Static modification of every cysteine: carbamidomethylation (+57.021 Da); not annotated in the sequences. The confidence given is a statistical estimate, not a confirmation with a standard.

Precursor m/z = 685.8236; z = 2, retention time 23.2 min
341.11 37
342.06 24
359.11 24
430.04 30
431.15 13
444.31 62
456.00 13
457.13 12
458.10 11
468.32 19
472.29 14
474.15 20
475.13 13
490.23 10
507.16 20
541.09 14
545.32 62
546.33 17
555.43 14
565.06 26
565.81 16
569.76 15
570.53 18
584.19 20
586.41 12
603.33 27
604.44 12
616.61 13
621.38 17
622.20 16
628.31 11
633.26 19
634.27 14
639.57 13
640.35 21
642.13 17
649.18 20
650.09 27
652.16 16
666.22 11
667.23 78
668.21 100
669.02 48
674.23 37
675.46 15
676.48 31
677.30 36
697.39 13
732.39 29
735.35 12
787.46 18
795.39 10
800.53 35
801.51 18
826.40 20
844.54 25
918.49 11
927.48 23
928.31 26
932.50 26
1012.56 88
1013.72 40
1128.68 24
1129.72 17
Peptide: [Formyl]-NSEPAGLETPEAK, highly likely
Modified residues: formylation on the N-terminus | Chemical formula: C57H91N15O24 | Calculated monoisotopic mass: 1369.6361 Da | Error: -2.5 ppm | Share of listed intensity explained: 33% | Organism: Homo sapiens
Identified fragments:
444.31 y(4)
545.32 y(5)
674.23 y(6)
787.46 y(7)
844.54 y(8)
1012.56 y(10)
359.11 b(3)
584.19 b(6)
697.39 b(7)
826.40 b(8)
927.48 b(9)
341.11 b(3)-H2O
677.30 precursor-H2O²⁺
546.33 y(5) isotope
1013.72 y(10) isotope

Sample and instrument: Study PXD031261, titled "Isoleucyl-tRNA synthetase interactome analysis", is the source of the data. Species: Homo sapiens. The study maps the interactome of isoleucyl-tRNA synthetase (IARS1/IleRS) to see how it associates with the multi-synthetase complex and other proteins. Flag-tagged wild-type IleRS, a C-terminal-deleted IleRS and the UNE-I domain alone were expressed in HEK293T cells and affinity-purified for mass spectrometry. Conditions of this sample: strain: HEK293T; material: cells; extract: anti-Flag affinity purification eluate, in-gel tryptic digest. Cleaved with trypsin. The peptide ions were fragmented by CID; the mass spectrometer was Orbitrap Fusion Lumos. Fragment m/z values are accurate only to about 0.5.